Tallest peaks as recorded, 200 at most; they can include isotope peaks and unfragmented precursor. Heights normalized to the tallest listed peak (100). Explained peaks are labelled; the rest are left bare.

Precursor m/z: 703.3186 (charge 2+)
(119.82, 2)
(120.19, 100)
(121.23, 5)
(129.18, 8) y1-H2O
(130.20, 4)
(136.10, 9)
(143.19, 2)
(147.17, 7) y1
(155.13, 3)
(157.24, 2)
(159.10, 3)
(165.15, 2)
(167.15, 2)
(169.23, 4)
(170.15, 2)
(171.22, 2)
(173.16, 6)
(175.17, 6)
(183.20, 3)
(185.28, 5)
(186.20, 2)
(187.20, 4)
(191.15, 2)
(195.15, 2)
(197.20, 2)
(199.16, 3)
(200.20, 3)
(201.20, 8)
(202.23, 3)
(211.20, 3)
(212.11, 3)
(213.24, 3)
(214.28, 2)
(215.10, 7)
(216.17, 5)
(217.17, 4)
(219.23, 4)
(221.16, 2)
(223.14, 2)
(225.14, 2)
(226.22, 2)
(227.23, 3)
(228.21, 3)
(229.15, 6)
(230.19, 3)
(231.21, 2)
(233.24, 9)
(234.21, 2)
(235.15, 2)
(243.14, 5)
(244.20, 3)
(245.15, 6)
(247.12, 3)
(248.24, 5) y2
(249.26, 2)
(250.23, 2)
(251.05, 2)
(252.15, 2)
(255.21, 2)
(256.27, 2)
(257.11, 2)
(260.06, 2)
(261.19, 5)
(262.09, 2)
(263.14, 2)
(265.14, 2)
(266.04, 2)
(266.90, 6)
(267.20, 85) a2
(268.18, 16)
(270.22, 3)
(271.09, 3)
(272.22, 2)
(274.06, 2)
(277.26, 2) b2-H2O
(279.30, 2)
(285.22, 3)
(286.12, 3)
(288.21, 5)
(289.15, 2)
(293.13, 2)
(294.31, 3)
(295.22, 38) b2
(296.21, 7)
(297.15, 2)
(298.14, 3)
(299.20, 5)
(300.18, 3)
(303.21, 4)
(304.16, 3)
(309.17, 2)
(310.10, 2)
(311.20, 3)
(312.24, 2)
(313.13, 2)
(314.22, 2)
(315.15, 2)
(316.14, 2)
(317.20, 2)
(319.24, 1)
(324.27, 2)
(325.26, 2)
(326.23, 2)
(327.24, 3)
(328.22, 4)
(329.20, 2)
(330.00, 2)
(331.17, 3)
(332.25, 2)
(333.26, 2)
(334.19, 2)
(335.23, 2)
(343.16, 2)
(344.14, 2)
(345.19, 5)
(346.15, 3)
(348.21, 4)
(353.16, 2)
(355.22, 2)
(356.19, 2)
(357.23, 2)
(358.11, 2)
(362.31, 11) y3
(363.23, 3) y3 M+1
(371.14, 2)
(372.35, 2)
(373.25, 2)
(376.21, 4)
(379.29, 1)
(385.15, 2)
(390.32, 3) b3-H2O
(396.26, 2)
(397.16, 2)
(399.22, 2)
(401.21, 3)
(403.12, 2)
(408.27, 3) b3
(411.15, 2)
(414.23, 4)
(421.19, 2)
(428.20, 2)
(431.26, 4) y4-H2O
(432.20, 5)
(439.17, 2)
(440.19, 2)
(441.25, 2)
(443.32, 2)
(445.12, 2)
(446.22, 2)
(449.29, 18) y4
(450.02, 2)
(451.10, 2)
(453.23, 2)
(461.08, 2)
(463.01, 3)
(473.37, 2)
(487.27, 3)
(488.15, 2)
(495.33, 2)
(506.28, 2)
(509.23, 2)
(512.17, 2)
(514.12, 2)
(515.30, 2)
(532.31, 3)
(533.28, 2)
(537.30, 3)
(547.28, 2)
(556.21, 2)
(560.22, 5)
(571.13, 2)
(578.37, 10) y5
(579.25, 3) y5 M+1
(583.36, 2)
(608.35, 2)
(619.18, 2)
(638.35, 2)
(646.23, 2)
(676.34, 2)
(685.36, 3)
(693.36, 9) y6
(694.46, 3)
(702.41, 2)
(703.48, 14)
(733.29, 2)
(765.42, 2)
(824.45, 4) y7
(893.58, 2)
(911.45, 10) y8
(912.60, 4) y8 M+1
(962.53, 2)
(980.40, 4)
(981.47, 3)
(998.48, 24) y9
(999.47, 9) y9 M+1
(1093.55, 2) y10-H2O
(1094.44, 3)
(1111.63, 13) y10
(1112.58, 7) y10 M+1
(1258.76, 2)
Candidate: FFLSSMDESNTK
Confidence: almost certain
Modifications: none
Molecular formula: C61H92N14O22S
Calculated mass: 1404.6231 Da
Error: -0.3 ppm
Explained intensity: 32%
Bond coverage: 10 of 11
Source protein: Hexamerin 70c (Hex70c, A0A8U1C2Y4)
Position in protein: 622-633
Taxon: Apis mellifera
Precursor neutral mass: 1404.623 Da
Termini: one end was not made by the enzyme
Residues the ladder does not order: none

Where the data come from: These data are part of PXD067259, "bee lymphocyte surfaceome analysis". Sampled organism(s): Apis mellifera. Experimental condition: material: hemocytes; extract: cell-surface tryptic shaving peptides. The enzyme used for digestion was trypsin. Which instrument and fragmentation? Orbitrap Exploris 240 and HCD. Fragment m/z values are accurate only to about 0.5.